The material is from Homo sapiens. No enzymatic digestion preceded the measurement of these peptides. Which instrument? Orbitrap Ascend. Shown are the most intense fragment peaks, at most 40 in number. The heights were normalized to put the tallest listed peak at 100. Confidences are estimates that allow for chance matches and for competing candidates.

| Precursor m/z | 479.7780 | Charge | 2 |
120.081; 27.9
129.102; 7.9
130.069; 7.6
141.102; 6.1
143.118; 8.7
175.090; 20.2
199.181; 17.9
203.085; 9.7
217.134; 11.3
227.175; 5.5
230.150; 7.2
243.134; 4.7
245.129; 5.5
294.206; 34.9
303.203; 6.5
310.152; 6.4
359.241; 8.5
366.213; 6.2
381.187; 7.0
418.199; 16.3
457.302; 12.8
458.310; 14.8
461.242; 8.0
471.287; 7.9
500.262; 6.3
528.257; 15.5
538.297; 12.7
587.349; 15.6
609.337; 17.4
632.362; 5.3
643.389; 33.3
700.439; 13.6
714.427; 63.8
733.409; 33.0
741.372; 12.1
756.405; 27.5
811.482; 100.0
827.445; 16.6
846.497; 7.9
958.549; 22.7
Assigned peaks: y6+ = 643.39; y7+ = 714.43; y8+ = 811.48; b2+ = 245.13; b8+ = 827.45; a2+ = 217.13; precursor+ = 958.55; imm F = 120.08
Top hit: FPAGAQVRL
Reliability: high, 98%
PTMs: none; Chemical formula: C44H71N13O11; Calculated monoisotopic mass: 957.5396 Da; Cleavages seen: 4 of 8; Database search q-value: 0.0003; Source protein: Indian hedgehog protein (IHH, Q14623); Stretches of unproven order: G4-R8
Likely interfering peptide: ILTDITKGV [z=2] - b2+ = 227.18; y3+ = 303.20; y6+ = 632.36; y7+ = 733.41; y8+ = 846.50